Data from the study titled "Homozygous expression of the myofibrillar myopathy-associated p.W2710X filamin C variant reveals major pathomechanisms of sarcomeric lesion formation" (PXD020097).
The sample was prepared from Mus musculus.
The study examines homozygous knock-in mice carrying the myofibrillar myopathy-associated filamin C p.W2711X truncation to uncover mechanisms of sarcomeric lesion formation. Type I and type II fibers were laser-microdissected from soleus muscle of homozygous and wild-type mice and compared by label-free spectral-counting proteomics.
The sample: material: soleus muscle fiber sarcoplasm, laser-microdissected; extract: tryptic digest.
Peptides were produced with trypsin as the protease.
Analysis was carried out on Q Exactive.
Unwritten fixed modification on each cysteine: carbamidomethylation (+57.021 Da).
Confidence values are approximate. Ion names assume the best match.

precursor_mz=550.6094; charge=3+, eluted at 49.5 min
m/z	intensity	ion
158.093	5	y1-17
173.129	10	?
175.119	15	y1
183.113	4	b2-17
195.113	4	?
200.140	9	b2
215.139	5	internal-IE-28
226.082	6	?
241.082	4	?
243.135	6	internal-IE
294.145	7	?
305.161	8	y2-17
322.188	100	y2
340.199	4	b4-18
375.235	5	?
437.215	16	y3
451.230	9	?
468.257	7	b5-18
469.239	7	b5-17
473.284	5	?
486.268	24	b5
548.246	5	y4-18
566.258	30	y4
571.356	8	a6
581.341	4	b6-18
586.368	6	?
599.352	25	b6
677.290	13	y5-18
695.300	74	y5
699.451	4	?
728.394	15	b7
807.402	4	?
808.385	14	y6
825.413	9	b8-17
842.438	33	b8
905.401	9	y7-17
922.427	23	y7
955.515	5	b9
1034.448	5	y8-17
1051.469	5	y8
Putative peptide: KAGTQIENIEEDFR
Confidence in the match: 99%
Modified residues: none
Calculated monoisotopic mass: 1648.8057 Da